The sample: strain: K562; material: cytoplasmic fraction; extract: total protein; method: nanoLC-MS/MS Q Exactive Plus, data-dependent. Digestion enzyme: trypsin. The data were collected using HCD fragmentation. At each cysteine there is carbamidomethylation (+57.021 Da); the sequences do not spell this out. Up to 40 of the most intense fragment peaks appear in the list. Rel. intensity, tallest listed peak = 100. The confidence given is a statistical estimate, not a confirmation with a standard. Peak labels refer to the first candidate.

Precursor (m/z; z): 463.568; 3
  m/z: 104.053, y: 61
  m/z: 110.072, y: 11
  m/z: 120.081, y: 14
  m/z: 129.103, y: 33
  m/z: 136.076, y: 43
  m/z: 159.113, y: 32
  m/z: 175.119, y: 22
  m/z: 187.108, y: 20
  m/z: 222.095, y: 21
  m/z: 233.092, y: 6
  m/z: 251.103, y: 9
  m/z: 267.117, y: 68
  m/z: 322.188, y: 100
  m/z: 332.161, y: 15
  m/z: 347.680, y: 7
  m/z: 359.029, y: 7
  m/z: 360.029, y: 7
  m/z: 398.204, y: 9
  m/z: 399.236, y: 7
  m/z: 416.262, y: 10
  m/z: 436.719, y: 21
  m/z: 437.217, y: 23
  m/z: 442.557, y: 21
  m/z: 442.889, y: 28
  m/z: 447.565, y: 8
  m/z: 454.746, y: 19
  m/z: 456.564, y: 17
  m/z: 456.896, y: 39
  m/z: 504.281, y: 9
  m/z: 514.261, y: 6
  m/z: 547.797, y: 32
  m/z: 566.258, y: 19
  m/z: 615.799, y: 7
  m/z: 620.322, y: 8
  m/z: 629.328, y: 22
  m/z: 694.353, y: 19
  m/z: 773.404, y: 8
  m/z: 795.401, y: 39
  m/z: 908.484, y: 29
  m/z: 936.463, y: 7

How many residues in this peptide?
11 amino acid residues.

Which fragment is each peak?
175.12: y1
322.19: y2
437.22: y3
566.26: y4
694.35: y5
347.68: y5^2+
795.40: y6
398.20: y6^2+
908.48: y7
454.75: y7^2+
504.28: y8^2+
547.80: y9^2+
629.33: y10^2+
620.32: y10-H2O^2+
267.12: a2
159.11: internal SV-CO
187.11: internal SV
233.09: internal YS-H2O
251.10: internal YS
104.05: M immonium
120.08: F immonium
136.08: Y immonium

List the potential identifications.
{"MYSVLTKEDFR": "very high, 99%"}

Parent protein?
Rab3 GTPase-activating protein catalytic subunit (RAB3GAP1, Q15042), residues 959 to 969.

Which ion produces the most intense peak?
Assignment for m/z 322.188: y2, i.e. the last 2 residues (FR), charge 1+.